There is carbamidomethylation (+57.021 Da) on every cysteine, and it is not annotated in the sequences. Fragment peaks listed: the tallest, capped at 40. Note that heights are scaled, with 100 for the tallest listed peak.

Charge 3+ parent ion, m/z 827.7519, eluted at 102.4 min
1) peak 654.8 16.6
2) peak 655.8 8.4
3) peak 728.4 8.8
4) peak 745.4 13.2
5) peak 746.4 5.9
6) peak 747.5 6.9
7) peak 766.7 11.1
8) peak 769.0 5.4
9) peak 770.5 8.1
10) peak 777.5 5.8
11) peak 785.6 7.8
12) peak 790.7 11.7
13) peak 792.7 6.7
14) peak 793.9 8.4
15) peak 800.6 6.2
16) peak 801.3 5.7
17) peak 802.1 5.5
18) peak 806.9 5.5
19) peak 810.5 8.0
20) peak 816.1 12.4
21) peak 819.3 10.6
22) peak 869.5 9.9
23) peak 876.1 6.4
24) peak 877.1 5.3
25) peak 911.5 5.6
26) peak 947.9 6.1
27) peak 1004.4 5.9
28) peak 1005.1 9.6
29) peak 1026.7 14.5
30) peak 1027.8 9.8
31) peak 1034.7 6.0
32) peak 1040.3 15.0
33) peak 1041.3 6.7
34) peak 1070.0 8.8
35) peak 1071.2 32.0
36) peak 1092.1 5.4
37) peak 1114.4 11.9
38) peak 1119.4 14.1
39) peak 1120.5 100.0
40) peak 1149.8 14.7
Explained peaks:
654.8	b13^2
728.4	b14^2 or y7-NH3
745.4	y7
746.4	y7 13C
876.1	y16^2
1004.4	y19^2
1026.7	y10
1027.8	y10 13C
1034.7	b20^2
1040.3	y20^2
1070.0	b21^2
1119.4	b22^2
Interpretation: IAAFADAAVDPIDFPLAPAYAVPK with a calcium ion in place of two protons (+37.947 Da) (unlocalised) [toss-up, 40%]

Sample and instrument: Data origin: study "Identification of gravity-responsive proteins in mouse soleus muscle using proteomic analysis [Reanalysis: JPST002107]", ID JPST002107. Sample: Mus musculus. Experimental condition: strain: C57BL/6J; material: soleus muscle; treatment: hypergravity. Protease used: trypsin. The data come from LTQ Orbitrap Elite. MS2 resolution: low (0.5 m/z tolerance).